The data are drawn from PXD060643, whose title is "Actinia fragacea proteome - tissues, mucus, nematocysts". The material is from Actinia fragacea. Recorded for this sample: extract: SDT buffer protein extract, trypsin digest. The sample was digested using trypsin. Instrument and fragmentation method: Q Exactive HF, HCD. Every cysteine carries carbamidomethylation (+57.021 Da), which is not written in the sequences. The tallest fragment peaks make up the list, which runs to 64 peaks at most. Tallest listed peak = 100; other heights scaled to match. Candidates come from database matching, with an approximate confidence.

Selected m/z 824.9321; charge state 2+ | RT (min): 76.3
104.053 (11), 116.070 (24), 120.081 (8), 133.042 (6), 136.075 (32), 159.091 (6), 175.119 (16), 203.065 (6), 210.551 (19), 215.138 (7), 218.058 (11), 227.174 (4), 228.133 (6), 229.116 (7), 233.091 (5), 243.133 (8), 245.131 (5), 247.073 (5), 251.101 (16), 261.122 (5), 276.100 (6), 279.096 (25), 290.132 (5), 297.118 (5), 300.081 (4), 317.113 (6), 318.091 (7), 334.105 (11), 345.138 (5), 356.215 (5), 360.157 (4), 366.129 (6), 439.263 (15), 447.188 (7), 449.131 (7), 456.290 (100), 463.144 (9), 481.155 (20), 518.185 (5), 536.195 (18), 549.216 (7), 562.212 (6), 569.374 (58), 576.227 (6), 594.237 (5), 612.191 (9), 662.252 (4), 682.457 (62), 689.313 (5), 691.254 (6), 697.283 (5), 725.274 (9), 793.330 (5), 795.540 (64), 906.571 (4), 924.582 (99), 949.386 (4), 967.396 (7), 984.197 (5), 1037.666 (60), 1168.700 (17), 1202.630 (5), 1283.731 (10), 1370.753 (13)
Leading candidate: YDSDMLELLLPAIR, confident, 99%
Formula: C74H121N17O23S
Theoretical neutral mass: 1647.8542 Da
Mass error: -2.8 ppm
Bond coverage: 10 of 13
Protein match: Aminopeptidase (LOC116307796, A0A6P8J852)
Observed mass: 1647.850 Da
Labelled peaks:
mz,ion
175.12,y1
456.29,y4
569.37,y5
682.46,y6
795.54,y7
924.58,y8
1037.67,y9
1168.70,y10
1283.73,y11
1370.75,y12
279.10,b2
366.13,b3
481.16,b4
612.19,b5
725.27,b6
967.40,b8
439.26,y4-NH3
906.57,y8-H2O
463.14,b4-H2O
949.39,b8-H2O
251.10,a2
697.28,a6
203.07,internal DS
215.14,internal LE-CO
227.17,internal LL
243.13,internal LE
245.13,internal ML
247.07,internal DM
300.08,internal DSD-H2O
318.09,internal DSD
334.11,internal SDM
356.22,internal LEL
360.16,internal DML
447.19,internal SDML
449.13,internal DSDM
104.05,imm. M
136.08,imm. Y